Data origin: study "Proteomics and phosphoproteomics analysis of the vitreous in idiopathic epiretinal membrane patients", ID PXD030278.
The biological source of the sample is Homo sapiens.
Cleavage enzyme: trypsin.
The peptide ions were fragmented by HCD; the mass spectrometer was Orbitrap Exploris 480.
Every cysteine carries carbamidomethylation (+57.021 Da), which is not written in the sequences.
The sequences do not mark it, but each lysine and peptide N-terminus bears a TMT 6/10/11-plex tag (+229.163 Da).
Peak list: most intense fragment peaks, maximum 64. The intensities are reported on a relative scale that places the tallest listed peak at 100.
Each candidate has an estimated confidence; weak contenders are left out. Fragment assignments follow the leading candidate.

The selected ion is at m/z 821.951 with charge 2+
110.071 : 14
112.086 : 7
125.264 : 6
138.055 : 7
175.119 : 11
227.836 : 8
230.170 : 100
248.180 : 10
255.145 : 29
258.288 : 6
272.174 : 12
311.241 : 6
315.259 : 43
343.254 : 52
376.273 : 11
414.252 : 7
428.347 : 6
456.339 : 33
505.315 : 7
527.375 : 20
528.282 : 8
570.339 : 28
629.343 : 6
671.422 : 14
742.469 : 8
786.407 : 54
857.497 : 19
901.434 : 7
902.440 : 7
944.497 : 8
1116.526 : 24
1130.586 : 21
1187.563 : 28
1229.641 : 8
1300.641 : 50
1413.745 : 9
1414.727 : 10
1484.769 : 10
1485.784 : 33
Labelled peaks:
y1: 175.119
y2: 272.174
y4: 414.252
y6: 570.339
y8: 786.407
y9: 901.434
y12: 1116.526
y13: 1187.563
y14: 1300.641
b1: 343.254
b2: 456.339
b3: 527.375
b5: 671.422
b6: 742.469
b7: 857.497
b10: 1130.586
b11: 1229.641
y2-NH3: 255.145
a1: 315.259
a2: 428.347
R-NH3 immonium: 112.086
cleaved tag: 230.170
y9 isotope: 902.440
Top hit: ILAGSADSEGVAAPR, 99%
Theoretical neutral mass: 1641.8889 Da | Bond coverage: 11 of 14 | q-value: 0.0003 | Taxon: Homo sapiens